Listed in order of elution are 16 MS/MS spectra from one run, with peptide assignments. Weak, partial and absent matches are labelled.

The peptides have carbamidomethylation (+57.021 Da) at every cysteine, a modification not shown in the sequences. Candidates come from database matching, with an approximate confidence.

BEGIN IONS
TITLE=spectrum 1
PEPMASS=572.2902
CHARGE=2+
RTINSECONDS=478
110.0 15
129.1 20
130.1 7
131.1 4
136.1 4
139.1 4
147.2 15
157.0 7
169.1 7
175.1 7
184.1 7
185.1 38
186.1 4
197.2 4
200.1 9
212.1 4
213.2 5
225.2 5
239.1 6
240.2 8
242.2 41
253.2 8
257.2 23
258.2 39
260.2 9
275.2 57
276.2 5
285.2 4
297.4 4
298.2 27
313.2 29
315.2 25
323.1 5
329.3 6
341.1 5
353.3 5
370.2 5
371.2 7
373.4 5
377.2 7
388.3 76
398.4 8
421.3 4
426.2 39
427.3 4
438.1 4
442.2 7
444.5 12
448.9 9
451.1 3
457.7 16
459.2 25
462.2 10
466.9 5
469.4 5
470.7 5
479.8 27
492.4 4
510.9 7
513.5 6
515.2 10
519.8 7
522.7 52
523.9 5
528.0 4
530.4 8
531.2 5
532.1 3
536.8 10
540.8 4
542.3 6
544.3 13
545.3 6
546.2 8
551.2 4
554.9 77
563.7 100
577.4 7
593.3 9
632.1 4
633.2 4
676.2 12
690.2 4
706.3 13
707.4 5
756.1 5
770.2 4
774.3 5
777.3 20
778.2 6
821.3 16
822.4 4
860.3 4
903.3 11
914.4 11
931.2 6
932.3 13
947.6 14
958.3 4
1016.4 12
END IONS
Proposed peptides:
  QTHTVDSLSR, probability 0.75
  another sequence or form, probability 0.25
Ion assignments: {"563.7": "p-18^2+", "777.3": "y7", "457.7": "y8^2+", "110.0": "Imm-H", "676.2": "y6", "914.4": "y8", "462.2": "y4", "175.1": "y1", "577.4": "y5", "778.2": "y7 isotope", "213.2": "b2-17", "212.1": "b2-18", "451.1": "b4-17"}

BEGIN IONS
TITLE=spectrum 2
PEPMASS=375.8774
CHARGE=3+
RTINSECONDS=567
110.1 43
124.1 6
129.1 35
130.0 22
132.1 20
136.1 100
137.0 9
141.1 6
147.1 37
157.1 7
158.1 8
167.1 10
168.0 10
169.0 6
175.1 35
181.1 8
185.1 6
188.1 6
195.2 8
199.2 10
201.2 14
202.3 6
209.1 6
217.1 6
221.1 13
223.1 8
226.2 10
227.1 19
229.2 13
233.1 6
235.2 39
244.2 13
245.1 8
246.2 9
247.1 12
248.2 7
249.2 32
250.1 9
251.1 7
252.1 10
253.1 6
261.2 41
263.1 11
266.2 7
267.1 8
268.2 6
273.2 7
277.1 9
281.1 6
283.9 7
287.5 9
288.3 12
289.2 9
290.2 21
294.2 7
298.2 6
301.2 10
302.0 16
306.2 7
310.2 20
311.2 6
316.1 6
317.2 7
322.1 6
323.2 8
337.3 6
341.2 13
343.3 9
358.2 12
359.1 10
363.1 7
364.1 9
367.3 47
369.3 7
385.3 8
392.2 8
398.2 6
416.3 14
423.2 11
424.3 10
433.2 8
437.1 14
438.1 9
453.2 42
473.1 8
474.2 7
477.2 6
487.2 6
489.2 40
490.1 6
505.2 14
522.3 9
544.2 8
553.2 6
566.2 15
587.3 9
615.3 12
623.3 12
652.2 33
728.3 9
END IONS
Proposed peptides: no confident match

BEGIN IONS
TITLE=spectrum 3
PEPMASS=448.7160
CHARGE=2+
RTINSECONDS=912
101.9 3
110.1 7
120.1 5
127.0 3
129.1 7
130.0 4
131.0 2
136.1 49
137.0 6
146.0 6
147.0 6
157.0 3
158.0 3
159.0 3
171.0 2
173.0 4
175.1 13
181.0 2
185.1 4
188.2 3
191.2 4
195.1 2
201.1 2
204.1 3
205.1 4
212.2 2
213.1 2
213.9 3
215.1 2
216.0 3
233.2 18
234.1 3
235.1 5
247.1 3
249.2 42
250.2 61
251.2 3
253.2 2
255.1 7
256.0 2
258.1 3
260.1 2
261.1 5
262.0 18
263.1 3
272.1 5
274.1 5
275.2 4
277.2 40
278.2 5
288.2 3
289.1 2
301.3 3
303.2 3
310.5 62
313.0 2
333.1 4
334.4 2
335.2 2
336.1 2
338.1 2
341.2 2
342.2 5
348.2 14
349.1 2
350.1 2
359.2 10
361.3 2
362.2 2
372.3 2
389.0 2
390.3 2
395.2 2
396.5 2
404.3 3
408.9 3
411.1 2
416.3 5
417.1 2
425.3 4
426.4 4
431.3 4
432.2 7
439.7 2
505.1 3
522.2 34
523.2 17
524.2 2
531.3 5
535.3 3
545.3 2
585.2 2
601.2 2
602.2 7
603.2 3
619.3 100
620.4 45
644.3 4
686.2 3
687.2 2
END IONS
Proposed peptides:
  NYPYSPR, probability 0.85
  another sequence or form, probability 0.15
Share of listed intensity explained: 51%; Bonds covered: 5 of 6; Species: Homo sapiens
Ion assignments: {"619.3": "y5", "310.5": "y5^2+", "250.2": "a2", "136.1": "Imm-Y", "620.4": "y5 isotope", "522.2": "y4", "262.0": "y4^2+", "175.1": "y1", "359.2": "y3", "255.1": "y2-17", "261.1": "b2-17", "272.1": "y2", "341.2": "y3-18"}

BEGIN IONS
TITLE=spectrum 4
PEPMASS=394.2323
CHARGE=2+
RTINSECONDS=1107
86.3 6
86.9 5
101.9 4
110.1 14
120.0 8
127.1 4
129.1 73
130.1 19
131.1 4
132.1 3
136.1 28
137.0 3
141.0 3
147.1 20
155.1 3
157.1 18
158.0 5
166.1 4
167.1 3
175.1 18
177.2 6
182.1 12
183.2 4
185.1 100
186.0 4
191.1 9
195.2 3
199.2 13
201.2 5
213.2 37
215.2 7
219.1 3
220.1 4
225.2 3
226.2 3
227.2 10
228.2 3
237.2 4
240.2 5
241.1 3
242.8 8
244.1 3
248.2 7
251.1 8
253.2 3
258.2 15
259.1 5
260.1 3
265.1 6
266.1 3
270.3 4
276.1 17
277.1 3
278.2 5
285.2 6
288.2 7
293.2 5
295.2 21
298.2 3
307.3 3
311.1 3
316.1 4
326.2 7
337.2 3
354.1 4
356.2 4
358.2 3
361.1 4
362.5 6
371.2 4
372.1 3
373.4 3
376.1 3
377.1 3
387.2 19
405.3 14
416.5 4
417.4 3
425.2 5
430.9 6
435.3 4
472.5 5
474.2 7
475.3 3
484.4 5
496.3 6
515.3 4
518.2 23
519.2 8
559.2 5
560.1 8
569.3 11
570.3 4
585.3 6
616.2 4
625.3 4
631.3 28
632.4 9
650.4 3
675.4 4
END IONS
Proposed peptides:
  GVLLEEK, probability 0.80
  another sequence or form, probability 0.20
Ion assignments: {"129.1": "a2", "631.3": "y5", "518.2": "y4", "147.1": "y1", "387.2": "y3-18", "157.1": "b2", "276.1": "y2", "258.2": "y2-18", "632.4": "y5 isotope", "519.2": "y4 isotope"}

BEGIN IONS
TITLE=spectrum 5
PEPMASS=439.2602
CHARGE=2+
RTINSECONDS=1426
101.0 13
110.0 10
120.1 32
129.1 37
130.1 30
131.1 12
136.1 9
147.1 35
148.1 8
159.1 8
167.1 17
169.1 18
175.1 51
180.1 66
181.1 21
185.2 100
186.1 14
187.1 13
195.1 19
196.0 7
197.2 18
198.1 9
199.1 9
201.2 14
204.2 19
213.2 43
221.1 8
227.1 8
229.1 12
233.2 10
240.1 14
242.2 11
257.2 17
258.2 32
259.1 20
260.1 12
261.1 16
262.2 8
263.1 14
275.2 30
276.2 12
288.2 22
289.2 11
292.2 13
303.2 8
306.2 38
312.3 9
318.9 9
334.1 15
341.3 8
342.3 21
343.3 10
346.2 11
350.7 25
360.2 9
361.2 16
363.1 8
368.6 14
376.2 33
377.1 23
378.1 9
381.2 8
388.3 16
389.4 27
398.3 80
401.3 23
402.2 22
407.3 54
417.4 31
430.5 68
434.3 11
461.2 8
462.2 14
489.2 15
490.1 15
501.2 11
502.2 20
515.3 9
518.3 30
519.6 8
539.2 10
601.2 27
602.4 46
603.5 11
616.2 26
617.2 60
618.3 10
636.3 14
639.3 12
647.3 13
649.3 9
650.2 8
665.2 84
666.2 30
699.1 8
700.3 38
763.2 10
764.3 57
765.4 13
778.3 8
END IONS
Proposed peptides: unassigned

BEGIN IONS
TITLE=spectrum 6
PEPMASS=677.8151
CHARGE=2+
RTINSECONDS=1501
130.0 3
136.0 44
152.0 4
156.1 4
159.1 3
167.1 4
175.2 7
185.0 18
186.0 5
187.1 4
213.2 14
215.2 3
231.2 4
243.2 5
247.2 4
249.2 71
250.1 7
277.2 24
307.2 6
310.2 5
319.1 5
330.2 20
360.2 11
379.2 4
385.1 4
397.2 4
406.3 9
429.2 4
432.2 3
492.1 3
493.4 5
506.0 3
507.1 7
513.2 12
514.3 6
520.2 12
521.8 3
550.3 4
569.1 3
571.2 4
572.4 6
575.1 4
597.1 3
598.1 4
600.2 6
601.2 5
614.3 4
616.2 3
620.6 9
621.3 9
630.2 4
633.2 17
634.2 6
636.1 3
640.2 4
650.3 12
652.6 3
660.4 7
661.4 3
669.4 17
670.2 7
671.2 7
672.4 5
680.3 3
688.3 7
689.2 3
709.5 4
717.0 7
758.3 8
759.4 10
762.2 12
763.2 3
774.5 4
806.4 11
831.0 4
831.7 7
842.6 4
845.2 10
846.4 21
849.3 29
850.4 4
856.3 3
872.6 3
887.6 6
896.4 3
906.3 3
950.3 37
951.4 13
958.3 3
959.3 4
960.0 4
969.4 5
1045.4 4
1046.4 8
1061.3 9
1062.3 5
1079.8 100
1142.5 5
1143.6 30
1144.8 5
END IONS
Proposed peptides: no confident match

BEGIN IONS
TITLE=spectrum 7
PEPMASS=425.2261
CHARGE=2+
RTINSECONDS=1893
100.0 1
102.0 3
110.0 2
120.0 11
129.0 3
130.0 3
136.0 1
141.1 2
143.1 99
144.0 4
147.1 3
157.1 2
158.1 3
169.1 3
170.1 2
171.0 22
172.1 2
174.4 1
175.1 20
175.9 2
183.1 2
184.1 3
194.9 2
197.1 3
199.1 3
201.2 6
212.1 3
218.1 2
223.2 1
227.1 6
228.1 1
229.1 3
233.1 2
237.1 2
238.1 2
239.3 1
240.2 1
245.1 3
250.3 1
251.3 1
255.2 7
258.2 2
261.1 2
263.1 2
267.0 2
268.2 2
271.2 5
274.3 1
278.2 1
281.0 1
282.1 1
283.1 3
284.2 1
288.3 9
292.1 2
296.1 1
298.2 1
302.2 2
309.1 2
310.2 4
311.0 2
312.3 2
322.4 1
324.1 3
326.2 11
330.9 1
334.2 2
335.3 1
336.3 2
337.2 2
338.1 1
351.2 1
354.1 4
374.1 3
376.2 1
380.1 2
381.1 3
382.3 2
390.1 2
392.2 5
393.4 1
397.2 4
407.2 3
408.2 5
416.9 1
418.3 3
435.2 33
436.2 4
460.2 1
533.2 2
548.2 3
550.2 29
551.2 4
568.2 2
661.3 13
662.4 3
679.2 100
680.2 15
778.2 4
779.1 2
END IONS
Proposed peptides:
  AVEDFLR, probability 0.95
Share of listed intensity explained: 66%; Bonds covered: 5 of 6; Species: Homo sapiens
Ion assignments: {"679.2": "y5", "143.1": "a2", "435.2": "y3", "550.2": "y4", "171.0": "b2", "175.1": "y1", "680.2": "y5 isotope", "661.3": "y5-18", "120.0": "Imm-F", "288.3": "y2", "271.2": "y2-17", "397.2": "b4-18", "551.2": "y4 isotope", "436.2": "y3 isotope", "418.3": "y3-17", "158.1": "y1-17", "533.2": "y4-17"}

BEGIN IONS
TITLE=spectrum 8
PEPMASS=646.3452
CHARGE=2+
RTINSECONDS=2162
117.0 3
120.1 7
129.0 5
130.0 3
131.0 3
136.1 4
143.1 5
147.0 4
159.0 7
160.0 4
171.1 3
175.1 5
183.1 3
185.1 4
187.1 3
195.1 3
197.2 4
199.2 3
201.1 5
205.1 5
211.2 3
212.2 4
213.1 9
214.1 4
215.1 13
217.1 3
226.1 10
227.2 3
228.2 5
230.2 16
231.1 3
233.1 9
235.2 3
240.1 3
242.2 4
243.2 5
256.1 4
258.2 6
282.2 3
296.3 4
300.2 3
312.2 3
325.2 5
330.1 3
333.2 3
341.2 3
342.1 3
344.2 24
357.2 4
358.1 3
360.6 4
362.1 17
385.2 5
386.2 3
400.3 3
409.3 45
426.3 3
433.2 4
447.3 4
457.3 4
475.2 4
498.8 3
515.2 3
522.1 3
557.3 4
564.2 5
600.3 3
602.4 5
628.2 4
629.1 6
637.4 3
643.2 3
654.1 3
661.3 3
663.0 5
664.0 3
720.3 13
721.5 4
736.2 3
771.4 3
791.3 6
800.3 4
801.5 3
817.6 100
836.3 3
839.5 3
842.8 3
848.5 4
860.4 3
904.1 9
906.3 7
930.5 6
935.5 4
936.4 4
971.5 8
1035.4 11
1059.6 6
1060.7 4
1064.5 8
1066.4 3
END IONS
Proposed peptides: no peptide assigned

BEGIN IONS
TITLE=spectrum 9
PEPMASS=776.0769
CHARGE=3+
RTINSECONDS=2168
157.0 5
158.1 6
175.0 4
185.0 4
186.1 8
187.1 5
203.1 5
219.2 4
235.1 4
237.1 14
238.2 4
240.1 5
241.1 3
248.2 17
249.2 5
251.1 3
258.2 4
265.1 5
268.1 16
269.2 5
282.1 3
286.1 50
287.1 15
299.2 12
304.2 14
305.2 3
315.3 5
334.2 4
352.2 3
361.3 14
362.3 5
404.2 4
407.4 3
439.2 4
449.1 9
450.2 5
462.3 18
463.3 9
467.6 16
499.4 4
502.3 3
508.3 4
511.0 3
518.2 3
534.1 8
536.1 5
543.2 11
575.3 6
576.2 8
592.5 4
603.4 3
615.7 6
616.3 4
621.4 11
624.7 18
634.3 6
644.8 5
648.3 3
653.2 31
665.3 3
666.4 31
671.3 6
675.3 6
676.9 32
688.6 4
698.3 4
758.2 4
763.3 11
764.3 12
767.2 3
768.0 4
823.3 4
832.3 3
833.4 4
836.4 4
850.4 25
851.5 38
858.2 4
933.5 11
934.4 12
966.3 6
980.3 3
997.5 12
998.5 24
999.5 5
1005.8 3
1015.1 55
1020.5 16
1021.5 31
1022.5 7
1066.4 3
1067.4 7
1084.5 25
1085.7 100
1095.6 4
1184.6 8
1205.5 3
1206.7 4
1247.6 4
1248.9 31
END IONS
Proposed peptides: none found

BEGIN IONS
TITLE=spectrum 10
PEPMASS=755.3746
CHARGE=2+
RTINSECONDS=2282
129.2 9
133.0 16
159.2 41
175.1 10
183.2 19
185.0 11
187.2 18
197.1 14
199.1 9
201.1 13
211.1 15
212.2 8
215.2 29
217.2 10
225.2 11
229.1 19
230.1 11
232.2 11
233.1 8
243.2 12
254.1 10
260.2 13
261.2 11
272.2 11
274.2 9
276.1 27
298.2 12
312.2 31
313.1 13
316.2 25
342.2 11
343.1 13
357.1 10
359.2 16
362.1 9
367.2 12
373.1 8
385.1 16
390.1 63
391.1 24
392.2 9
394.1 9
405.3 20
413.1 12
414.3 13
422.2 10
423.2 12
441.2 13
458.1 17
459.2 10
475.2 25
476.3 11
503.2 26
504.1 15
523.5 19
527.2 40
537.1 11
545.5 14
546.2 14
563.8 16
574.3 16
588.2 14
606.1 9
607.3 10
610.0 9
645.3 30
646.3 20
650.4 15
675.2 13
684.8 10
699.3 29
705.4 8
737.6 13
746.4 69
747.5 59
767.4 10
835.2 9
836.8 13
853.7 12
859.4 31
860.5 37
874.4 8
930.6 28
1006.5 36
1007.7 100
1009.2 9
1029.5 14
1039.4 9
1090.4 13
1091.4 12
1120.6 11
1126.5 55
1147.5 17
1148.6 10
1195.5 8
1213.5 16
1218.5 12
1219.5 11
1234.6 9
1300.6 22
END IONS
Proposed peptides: no peptide assigned

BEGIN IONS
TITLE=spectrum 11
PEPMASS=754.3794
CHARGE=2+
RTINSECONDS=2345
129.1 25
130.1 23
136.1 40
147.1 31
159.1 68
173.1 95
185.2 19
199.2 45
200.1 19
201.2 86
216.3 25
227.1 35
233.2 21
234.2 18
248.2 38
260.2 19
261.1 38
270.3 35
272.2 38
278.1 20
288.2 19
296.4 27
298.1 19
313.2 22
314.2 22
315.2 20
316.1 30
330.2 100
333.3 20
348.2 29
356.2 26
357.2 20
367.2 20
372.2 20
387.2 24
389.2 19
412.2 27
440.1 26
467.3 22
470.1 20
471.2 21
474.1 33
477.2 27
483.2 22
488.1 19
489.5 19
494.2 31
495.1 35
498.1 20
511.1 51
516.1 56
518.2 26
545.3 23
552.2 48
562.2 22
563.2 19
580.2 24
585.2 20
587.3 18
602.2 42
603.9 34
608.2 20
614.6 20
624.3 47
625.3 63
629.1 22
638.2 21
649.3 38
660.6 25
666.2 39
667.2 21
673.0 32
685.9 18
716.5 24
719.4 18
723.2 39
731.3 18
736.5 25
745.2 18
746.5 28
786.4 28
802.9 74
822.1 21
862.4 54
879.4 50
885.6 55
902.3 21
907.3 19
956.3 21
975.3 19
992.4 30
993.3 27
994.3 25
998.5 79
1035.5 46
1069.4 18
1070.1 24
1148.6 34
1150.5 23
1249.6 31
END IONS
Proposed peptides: unassigned

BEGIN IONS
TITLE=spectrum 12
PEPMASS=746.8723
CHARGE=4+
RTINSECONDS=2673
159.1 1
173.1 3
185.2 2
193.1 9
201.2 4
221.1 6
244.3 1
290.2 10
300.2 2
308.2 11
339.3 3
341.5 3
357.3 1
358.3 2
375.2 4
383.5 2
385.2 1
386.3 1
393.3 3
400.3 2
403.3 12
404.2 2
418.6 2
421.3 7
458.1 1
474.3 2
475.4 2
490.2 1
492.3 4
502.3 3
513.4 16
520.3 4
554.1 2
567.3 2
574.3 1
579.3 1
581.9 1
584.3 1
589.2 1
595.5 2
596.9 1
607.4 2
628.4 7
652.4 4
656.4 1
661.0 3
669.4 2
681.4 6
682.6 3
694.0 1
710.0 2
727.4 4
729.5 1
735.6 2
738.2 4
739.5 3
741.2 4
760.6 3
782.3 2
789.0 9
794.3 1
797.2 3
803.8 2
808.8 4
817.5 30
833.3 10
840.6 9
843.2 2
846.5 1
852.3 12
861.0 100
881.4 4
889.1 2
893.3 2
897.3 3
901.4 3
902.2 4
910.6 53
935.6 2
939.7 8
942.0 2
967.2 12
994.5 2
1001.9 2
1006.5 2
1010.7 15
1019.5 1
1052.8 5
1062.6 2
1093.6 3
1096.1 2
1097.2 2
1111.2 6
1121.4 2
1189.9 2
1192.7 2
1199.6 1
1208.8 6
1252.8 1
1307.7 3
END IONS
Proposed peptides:
  HEHYPTPSGWQPPRDPPPNLPYFVR, probability 0.65
  another sequence or form, probability 0.35
Ion assignments: {"861.0": "y22^3+", "403.3": "y3-18", "833.3": "y14^2+", "421.3": "y3", "681.4": "y5", "475.4": "b8^2+", "1096.1": "b19^2+"}

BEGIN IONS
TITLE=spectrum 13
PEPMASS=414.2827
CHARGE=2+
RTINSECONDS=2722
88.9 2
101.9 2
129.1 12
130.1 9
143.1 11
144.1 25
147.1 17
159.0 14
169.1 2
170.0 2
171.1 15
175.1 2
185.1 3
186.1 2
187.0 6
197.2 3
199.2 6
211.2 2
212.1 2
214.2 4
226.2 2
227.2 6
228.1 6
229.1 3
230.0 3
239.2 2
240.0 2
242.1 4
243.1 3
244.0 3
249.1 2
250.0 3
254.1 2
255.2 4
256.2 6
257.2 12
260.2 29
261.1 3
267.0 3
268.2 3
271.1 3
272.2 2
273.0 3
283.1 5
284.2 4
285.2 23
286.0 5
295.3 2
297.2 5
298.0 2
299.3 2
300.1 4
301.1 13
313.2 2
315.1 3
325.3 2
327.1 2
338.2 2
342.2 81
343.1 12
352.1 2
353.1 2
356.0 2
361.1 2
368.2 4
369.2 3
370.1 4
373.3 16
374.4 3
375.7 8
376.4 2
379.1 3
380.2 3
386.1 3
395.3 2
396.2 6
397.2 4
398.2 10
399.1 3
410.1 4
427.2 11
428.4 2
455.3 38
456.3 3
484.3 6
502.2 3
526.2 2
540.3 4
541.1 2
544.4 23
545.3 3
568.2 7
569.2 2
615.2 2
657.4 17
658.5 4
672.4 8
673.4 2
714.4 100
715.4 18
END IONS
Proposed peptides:
  ILDILLK, probability 0.75
  another sequence or form, probability 0.25
Ion assignments: {"714.4": "y6", "342.2": "b3", "455.3": "b4", "260.2": "y2", "715.4": "y6 isotope", "147.1": "y1", "373.3": "y3", "129.1": "y1-18", "427.2": "a4", "227.2": "b2", "199.2": "a2", "456.3": "b4 isotope", "374.4": "y3 isotope"}

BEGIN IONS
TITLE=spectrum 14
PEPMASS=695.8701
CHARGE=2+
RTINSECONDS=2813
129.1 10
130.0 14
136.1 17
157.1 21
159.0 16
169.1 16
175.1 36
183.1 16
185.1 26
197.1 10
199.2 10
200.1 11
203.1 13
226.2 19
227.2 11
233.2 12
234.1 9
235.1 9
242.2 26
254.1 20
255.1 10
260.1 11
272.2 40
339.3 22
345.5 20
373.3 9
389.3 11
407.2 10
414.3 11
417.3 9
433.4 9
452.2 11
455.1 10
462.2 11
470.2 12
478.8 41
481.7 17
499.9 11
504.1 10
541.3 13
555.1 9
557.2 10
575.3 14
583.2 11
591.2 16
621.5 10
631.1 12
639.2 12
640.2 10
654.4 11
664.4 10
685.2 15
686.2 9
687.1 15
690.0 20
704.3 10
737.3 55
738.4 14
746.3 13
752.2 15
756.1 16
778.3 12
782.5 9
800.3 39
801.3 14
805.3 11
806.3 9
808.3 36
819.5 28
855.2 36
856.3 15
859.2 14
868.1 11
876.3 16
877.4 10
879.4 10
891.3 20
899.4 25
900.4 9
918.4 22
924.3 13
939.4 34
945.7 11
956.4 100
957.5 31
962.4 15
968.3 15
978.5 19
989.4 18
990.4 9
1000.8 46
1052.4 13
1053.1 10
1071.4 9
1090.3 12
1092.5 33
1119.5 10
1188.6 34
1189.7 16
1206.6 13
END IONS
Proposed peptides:
  TTGMTVDQVLGIR, probability 0.98
Share of listed intensity explained: 21%; Bonds covered: 6 of 12; Species: Homo sapiens
Ion assignments: {"1000.8": "y9", "800.3": "y7", "175.1": "y1 or a2", "1188.6": "y11", "185.1": "b2-18", "242.2": "b3-18", "899.4": "y8", "157.1": "y1-18", "591.2": "b6", "1189.7": "y11 isotope", "687.1": "p-18^2+", "801.3": "y7 isotope", "203.1": "b2", "260.1": "b3", "557.2": "y5", "900.4": "y8 isotope"}

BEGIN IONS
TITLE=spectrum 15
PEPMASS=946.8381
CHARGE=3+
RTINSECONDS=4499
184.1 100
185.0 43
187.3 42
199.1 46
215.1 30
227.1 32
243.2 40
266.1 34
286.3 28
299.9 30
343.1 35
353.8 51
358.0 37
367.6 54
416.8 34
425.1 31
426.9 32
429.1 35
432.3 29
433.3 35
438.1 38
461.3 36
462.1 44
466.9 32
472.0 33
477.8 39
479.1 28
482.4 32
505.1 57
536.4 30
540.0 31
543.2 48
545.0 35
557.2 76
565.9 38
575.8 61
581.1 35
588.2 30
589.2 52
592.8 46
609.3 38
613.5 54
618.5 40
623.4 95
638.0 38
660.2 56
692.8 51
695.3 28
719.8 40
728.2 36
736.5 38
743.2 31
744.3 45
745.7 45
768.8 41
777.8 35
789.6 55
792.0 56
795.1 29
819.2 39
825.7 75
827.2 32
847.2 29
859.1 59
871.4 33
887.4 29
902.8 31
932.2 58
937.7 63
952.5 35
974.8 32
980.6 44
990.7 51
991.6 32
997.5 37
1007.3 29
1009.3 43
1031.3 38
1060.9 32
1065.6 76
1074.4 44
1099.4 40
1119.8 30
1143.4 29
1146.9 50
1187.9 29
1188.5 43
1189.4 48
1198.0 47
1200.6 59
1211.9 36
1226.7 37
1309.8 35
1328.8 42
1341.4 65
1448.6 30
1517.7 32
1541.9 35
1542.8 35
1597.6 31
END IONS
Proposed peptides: no peptide assigned

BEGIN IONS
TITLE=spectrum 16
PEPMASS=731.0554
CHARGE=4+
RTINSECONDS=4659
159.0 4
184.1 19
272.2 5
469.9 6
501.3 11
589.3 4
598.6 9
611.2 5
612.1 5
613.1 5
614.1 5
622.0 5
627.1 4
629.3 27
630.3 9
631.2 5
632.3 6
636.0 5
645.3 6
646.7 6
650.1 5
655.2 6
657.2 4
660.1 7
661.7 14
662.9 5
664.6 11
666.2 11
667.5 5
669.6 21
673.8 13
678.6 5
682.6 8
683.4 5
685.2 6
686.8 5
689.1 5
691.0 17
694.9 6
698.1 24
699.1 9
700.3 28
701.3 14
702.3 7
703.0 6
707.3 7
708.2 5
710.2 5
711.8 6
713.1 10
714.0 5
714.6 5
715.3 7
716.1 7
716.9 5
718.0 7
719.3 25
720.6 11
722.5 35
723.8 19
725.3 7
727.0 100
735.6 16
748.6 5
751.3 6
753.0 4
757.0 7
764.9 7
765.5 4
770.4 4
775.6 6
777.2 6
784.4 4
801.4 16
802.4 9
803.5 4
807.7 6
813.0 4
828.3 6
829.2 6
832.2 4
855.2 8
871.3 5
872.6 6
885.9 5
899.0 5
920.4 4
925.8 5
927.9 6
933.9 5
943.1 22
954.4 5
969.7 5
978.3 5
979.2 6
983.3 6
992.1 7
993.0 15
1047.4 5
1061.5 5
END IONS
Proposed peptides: none found

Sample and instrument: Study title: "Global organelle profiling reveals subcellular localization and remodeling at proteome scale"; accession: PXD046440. Organisms in this study: Homo sapiens and Human coronavirus OC43. The study maps the subcellular location of human proteins by immuno-capture of organelles and subcellular structures from HEK293 cells carrying CRISPR-introduced endogenous tags, followed by mass spectrometry. It also profiles how protein localization changes after infection with coronavirus OC43. A centrifugation-based nuclear/organelle/cytosol fractionation complements the immunoprecipitations. Recorded for this sample: strain: HEK293; material: cells. Peptides were produced with trypsin as the protease. Setup: Orbitrap Fusion Lumos, HCD. Fragment m/z values are accurate only to about 0.5.